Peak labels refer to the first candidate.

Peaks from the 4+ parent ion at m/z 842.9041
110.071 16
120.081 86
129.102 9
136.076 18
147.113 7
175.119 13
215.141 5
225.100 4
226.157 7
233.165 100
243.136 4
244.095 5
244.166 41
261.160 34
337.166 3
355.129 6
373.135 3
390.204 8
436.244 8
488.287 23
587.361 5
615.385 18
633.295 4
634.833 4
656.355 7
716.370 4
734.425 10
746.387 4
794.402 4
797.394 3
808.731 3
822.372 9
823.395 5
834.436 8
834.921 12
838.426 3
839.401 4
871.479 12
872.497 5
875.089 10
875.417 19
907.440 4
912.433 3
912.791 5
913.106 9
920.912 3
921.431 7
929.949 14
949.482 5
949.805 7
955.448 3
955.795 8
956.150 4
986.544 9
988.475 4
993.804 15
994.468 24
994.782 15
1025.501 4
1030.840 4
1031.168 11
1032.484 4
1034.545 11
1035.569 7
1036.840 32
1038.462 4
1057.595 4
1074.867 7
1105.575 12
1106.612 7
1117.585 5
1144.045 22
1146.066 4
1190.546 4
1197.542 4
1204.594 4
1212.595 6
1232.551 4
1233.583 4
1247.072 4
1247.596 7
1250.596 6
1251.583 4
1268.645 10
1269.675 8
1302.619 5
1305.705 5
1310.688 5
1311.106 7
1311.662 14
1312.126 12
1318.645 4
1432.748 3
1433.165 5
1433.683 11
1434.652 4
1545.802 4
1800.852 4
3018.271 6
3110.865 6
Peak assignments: 147.11 = y1 +K; 244.17 = y2 +P; 488.29 = y4 +PF; 587.36 = y5 +V; 734.43 = y6 +F; 871.48 = y7 +H; 436.24 = y7^2; 1034.55 = y8 +Y; 1105.58 = y9 +A; 1268.65 = y10 +Y; 634.83 = y10^2; 716.37 = y11^2 +Y; 929.95 = y15^2; 1144.05 = y19^2; 1312.13 = y22^2 +AQH; 875.09 = y22^3; 912.79 = y23^3 +I; 955.45 = y24^3 +Q; 993.80 = y25^3 +D; 261.16 = b2 +FL; 390.20 = b3 +E; 633.30 = b5 +DQ; 912.43 = b16^2; 129.10 = y1-H2O; 226.16 = y2-H2O; 921.43 = y15-NH3^2; 839.40 = b15-NH3^2; 233.17 = a2; 215.14 = int(LE-CO); 243.14 = int(LE); 244.10 = int(DQ); 337.17 = int(AQH); 373.14 = int(EDQ); 110.07 = imm(H); 120.08 = imm(F); 136.08 = imm(Y); 875.42 = y22^3 M+1
Possible identities:
#1 FLEDQIAQHPETTPSENYYAYHFVPFPK, 0.99
Modified residues: none; Calculated mass: 3367.5826 Da; Matched intensity: 57%; Bond coverage: 18 of 27; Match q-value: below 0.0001; Taxon: Mus musculus; Observed mass: 3367.587 Da; Residues the ladder does not order: F1-L2, A7-H9, P10-T13, P14-E16, P25-F26

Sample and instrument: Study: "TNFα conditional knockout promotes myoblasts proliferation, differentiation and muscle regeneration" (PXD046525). The sample was sourced from Mus musculus. Sample details: material: primary myoblasts; genotype: floxed control (Tnf flox); time: 2 days differentiation; extract: cytoplasmic protein fraction. Proteolysis: trypsin. The spectra come from Orbitrap Exploris 480, and fragmentation was by HCD.